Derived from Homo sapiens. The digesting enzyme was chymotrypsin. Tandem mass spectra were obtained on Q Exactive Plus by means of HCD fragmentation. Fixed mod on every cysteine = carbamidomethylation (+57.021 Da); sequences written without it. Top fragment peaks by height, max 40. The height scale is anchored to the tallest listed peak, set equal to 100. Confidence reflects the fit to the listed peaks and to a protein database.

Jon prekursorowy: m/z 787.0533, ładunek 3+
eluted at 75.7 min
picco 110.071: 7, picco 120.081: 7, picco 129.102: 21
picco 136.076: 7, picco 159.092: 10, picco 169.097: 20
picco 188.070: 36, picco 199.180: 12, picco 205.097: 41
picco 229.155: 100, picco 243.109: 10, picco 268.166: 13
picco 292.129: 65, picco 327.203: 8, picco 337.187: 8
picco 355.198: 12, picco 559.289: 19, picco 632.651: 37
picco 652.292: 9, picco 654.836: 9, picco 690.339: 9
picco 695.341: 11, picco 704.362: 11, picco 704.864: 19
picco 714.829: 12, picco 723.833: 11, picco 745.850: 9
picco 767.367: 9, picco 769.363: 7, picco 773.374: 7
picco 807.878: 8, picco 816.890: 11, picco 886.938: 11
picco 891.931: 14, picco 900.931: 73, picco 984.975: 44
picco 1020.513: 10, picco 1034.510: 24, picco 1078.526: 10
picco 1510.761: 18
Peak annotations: {"b2-H2O^2+": 120.081, "immonium W": 159.092, "internal PA": 169.097, "y1": 205.097, "internal PAV": 268.166, "y2": 292.129, "internal PAPA": 337.187, "internal PAVS": 355.198, "y5": 559.289, "b14^2+": 773.374, "b15-H2O^2+": 807.878, "b15^2+": 816.890, "b17-H2O^2+": 891.931, "b17^2+": 900.931, "b19^2+": 984.975, "b20^2+": 1034.510}
Peptide call: KQGEDAEVVCRVSSSPAPAVSW
Posterior probability: 0.90
Modified residues: only the fixed ones; Error: +4.5 ppm; Intensity explained: 48%; Bond coverage: 6 of 21; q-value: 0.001; From protein: Neural cell adhesion molecule 2 (NCAM2, O15394); Location: 127-148; Measured neutral mass: 2358.138 Da